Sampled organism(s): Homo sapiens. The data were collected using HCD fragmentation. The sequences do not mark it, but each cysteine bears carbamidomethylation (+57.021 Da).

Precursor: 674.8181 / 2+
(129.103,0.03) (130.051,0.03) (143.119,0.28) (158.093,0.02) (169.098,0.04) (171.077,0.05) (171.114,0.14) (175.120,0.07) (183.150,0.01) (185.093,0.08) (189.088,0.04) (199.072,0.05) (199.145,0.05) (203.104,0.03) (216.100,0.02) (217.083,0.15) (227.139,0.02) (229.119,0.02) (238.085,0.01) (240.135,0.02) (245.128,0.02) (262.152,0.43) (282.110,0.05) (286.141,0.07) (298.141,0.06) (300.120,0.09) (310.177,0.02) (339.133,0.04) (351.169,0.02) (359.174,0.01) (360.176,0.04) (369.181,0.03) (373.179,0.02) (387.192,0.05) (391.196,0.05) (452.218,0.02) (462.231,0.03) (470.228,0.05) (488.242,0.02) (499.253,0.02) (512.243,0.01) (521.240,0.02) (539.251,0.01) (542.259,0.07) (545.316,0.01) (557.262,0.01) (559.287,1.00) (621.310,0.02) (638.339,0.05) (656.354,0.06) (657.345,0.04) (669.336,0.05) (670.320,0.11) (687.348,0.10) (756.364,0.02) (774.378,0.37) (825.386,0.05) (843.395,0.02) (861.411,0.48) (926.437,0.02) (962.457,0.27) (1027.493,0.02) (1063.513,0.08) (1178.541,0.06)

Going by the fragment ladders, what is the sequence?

The neutral mass calculated from the precursor m/z 674.8181 and charge 2+ is 1347.622 Da.

y ladder, read from the C-terminal end, beginning with water plus a proton (19.018):
y1 175.120: +156.102 = R
y2 262.152: +87.032 = S
y3 391.196: +129.044 = E
y4 462.231: +71.035 = A
y5 559.287: +97.056 = P
y6 687.348: +128.061 = Q
y7 774.378: +87.030 = S
y8 861.411: +87.033 = S
y9 962.457: +101.046 = T
y10 1063.513: +101.056 = T
y11 1178.541: +115.028 = D
MH+ - last y ion: 170.09 = a gap consistent with A + V, or G + L/I

With a proton (1.007) as the starting point, the b ladder from the N-terminus reads:
b2 171.114: +170.107 = a gap consistent with A + V, or G + L/I
b3 286.141: +115.027 = D
b4 387.192: +101.051 = T
b5 488.242: +101.050 = T

Partial sequence: {170.107}DTTSSQPAESR.

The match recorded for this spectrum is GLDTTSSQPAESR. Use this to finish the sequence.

170.107 Da is GL, whose residues add up to 170.106.
Total: 1347.627 Da calculated, 1347.622 Da from the precursor.

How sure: fairly confident
Assigned peaks: {"y1": 175.120, "y2": 262.152, "y3": 391.196, "y4": 462.231, "y5": 559.287, "y6": 687.348, "y7": 774.378, "y8": 861.411, "y9": 962.457, "y10": 1063.513, "y11": 1178.541, "b2": 171.114, "b3": 286.141, "b4": 387.192, "b5": 488.242, "y1-NH3": 158.093, "y2-NH3": 245.128, "y3-H2O": 373.179, "y5-NH3": 542.259, "y6-H2O": 669.336, "y6-NH3": 670.320, "y7-H2O": 756.364, "y8-H2O": 843.395, "b4-H2O": 369.181, "b5-H2O": 470.228, "b6-H2O": 557.262, "a2": 143.119, "int(PA)": 169.098, "int(TS-H2O)": 171.077, "int(TT-H2O)": 185.093, "int(TS)": 189.088, "int(DT-H2O)": 199.072, "int(TT)": 203.104, "int(SQ)": 216.100, "int(DT)": 217.083, "int(LD)": 229.119, "int(PAE)": 298.141}